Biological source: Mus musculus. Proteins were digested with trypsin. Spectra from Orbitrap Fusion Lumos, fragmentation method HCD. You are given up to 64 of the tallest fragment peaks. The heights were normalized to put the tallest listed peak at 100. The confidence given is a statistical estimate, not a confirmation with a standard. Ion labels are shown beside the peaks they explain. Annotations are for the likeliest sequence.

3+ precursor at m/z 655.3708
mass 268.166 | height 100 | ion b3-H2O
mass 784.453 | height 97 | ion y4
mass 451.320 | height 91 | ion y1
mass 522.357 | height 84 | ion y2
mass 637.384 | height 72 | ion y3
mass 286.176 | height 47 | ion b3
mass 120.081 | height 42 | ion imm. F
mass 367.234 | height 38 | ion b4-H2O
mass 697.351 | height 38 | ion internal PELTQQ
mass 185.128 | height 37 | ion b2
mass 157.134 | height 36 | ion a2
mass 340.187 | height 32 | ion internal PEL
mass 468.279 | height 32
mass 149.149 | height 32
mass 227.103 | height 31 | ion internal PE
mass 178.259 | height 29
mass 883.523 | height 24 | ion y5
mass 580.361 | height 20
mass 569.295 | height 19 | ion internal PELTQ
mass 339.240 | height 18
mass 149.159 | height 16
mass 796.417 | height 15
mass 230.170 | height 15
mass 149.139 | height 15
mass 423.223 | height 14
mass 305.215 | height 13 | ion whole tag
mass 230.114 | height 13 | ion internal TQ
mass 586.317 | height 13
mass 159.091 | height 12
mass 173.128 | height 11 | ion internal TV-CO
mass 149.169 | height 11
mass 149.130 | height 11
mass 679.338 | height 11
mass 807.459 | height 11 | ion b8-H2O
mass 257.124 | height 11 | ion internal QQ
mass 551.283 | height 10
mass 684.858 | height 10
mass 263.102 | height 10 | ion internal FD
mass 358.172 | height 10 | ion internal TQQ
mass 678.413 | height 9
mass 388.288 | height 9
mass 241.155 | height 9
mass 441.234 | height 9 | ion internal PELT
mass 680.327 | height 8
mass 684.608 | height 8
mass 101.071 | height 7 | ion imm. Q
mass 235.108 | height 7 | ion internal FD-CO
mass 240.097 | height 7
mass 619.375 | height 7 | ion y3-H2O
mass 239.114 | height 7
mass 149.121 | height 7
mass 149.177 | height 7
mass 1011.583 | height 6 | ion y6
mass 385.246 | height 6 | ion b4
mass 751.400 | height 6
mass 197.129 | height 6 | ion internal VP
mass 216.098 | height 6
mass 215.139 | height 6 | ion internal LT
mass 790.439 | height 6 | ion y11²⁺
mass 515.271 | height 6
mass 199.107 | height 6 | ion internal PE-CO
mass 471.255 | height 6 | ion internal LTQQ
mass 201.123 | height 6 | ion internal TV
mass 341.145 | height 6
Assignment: ALTVPELTQQVFDAK[+304.2071]
Certainty: 0.99
Elemental formula: C83[13C]7H147N19[15N]2O27
Theoretical neutral mass: 1963.0951 Da
Mass error: -2.3 ppm
Intensity explained: 72%
Source protein: Tubulin beta-5 chain (Tubb5, P99024)
Residues: 283-297
Taxon: Mus musculus
Precursor neutral mass: 1963.091 Da
Stretches of unproven order: A1-L2, P5-Q9